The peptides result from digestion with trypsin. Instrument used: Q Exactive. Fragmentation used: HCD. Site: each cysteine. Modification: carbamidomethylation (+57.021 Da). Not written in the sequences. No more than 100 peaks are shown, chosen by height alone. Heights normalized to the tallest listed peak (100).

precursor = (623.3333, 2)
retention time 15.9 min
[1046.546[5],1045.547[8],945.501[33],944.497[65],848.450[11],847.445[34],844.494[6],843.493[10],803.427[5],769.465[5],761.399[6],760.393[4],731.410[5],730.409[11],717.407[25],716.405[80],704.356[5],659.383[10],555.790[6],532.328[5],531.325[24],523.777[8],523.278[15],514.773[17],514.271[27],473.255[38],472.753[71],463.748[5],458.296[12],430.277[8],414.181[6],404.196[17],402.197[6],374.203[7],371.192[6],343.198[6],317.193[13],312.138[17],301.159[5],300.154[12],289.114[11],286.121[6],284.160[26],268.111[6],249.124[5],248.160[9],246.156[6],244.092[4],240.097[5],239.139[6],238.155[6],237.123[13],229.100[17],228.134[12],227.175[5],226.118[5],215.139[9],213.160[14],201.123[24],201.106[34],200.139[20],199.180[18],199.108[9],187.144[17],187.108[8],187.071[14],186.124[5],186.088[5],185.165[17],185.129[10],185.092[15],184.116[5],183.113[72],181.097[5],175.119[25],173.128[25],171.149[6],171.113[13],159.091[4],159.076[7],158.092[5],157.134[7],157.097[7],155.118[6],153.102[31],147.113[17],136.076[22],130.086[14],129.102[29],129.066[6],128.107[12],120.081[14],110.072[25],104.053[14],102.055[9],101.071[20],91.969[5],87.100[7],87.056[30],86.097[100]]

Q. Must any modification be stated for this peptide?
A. No, none to report.

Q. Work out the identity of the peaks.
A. 175.119: y_1, 246.156: y_2, 317.193: y_3, 430.277: y_4, 531.325: y_5, 659.383: y_6, 716.405: y_7, 847.445: y_8, 944.497: y_9, 472.753: y_9^2, 1045.547: y_10, 523.278: y_10^2, 201.123: b_2, 158.092: y_1-NH3, 463.748: y_9-H2O^2, 514.271: y_10-H2O^2, 183.113: b_2-H2O, 284.160: b_3-H2O, 173.128: a_2, 157.134: int(IA-CO), 171.113: int(TP-CO), 181.097: int(TP-H2O), 185.129: int(IA), 186.088: int(GQ), 187.144: int(TI-CO), 199.108: int(TP), 201.106: int(PM-CO), 215.139: int(TI), 229.100: int(PM), 286.121: int(PMG), 300.154: int(TTP), 343.198: int(QTI), 414.181: int(PMGQ), 86.097: L/I immonium, 101.071: Q immonium, 104.053: M immonium, 87.100: L/I immonium 13C, 184.116: b_2-H2O 13C, 301.159: int(TTP) 13C, 473.255: y_9^2 13C, 514.773: y_10-H2O^2 13C, 523.777: y_10^2 13C, 532.328: y_5 13C, 717.407: y_7 13C, 848.450: y_8 13C, 945.501: y_9 13C, 1046.546: y_10 13C

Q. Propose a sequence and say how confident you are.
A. VTTPMGQTIAAR
Assignment confidence: firm